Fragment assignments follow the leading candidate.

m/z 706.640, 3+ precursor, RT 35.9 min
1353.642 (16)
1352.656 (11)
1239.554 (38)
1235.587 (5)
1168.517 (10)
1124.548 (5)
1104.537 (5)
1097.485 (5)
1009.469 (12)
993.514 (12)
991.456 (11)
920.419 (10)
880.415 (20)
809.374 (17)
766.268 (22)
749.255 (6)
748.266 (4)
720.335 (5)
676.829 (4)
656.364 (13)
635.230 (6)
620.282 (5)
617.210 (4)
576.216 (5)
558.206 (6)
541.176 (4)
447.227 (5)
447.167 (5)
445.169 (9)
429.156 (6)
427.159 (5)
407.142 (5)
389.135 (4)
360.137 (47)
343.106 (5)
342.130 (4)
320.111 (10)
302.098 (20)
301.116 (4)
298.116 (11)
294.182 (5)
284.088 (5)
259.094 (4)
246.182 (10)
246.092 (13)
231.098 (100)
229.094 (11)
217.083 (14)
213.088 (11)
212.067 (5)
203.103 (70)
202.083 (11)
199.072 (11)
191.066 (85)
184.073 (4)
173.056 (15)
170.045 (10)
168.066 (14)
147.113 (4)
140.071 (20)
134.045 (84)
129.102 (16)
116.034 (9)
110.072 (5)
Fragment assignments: 231.098 b2+, 191.066 y2+, 134.045 y1+, 203.103 a2+, 360.137 b3+, 1239.554 b12+, 766.268 y7+, 302.098 y3-H2O+, 173.056 y2-H2O+, 217.083 internal-SE, 246.092 internal-MN, 199.072 internal-SE-H2O, 1352.656 b13+, 213.088 b2-H2O+, 229.094 internal-NN, 202.083 internal-NS, 320.111 y3+, 1168.517 b11+, 116.034 y1-H2O+, 445.169 internal-NNSQ[Deamidated], 635.230 y6+, 749.255 y7-NH3+, 447.167 internal-MNNS, 407.142 y4+, 620.282 b12++, 110.072 Imm-H, 1097.485 b10+, 389.135 y4-H2O+, 184.073 internal-NS-H2O, 259.094 internal-EE, 617.210 y6-H2O+, 676.829 b13++, 342.130 b3-H2O+, 748.266 y7-H2O+
Best candidate: TEEPTVHSSEAAIMNNSQ[Deamidated]GD
ID confidence: 75%
Alternatives: TEEPTVHSSEAAIMNN[Deamidated]SQGD - 5%
Same sequence; the site is what is uncertain.
From protein: Cilia- and flagella-associated protein 36 (CFAP36, Q96G28)

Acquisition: Sample organism: Homo sapiens. Acquired with HCD fragmentation.